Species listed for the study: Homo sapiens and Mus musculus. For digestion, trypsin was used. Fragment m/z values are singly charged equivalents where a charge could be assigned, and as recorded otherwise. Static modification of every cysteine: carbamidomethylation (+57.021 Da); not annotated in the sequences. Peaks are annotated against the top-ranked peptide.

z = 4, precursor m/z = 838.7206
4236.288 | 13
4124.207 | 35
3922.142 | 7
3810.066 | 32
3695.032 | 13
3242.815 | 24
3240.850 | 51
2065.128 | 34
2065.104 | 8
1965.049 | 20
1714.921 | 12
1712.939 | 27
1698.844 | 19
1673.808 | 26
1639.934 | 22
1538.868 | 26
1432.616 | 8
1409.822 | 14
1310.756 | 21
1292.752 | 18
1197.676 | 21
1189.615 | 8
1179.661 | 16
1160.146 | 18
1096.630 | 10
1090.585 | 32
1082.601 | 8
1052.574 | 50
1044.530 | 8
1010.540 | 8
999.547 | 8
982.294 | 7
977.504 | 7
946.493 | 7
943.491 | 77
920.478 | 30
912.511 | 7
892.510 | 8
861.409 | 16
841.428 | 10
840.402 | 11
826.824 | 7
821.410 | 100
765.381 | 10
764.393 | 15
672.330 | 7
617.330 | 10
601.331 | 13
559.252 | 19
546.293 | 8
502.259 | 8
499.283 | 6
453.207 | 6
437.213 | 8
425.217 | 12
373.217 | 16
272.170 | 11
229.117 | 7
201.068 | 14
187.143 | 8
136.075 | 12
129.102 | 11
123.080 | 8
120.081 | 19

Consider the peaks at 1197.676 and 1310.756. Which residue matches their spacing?
Subtraction gives 113.080, which matches the residue mass of leucine or isoleucine (L/I) (113.084).

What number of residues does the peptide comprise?
A total of 31 residues.

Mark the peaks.
272.170 y2 +PR | 373.217 y3 +T | 502.259 y4 +E | 601.331 y5 +V | 764.393 y6 +Y | 821.410 y7 +G | 920.478 y8 +V | 1090.585 y10 +GI | 1712.939 y16 | 499.283 b9++ | 1096.630 b10 +V | 1197.676 b11 +T | 1310.756 b12 +I | 1409.822 b13 +V | 1538.868 b14 +E | 1965.049 b18 | 1160.146 b22++ | 1179.661 b11-H2O | 1292.752 b12-H2O | 229.117 int(EV) | 425.217 int(PPMV) | 136.075 Imm-Y

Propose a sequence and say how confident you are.
VNKKEVVEAVTIVETPPMVVVGIVGYVETPR
Posterior probability: 99%

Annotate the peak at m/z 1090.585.
It is y10 at m/z 1090.585: the last 10 residues (GIVGYVETPR), charge 1+.